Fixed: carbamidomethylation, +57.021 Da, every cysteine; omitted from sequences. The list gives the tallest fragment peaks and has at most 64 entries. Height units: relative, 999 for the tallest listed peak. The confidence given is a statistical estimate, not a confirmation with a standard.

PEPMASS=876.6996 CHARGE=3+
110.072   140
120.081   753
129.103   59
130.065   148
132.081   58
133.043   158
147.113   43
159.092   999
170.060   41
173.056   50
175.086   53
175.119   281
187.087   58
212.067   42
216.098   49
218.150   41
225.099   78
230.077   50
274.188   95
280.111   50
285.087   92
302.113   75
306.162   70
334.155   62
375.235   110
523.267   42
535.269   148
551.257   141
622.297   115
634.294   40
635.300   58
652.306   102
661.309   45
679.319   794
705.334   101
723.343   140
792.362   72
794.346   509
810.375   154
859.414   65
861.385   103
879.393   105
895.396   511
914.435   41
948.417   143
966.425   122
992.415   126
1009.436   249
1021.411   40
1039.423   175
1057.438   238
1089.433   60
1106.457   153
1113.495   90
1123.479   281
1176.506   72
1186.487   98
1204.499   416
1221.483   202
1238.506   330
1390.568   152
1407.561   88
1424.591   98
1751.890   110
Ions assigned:
159.092 → W immonium
679.319 → y6
120.081 → F immonium
895.396 → y8
794.346 → y7
1204.499 → b12
1238.506 → y11
175.119 → y1
1123.479 → y10
1009.436 → y9
1057.438 → b11
1221.483 → y11-17
1039.423 → y18^2
133.043 → C(cam) immonium
810.375 → b9
1106.457 → y10-17
535.269 → y4
551.257 → b6
110.072 → H immonium
723.343 → b8
992.415 → y9-17
622.297 → y5
375.235 → y3
879.393 → b10-18
652.306 → b7
705.334 → b8-18
1424.591 → y12
1186.487 → b12-18
274.188 → y2
1407.561 → y12-17
302.113 → internal-WD
1176.506 → a12
792.362 → b9-18
306.162 → internal-FW-28
334.155 → internal-FW
230.077 → internal-DN
173.056 → b2
216.098 → a3
661.309 → y6-18
634.294 → b7-18
Putative peptide: N[Deamidated]GAGLHTASSCFWDNNTDGSCTVR
ID confidence: 95%
Modifications: deamidation on N1 | Molecular formula: C106H158N34O41S2 | Error: +0.2 ppm | Intensity explained: 82% | Bonds covered: 18 of 23 | Observed mass: 2627.077 Da | Order not fixed by the main ion series: N1-G2, A3-H6, S10-C11

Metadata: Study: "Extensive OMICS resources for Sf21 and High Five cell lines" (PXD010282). Species in the dataset: Spodoptera frugiperda and Trichoplusia ni. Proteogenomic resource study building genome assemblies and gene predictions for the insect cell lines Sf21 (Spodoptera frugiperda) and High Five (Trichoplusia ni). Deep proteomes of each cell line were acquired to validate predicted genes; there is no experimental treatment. Experimental condition: strain: Sf21; material: cells; extract: tryptic peptides, high pH reversed-phase prefractionated; method: MaxQuant Andromeda peak list, HCD FTMS. Proteolysis: trypsin. Multiply charged fragments may be listed at their singly charged m/z, since the data were charge-deconvoluted.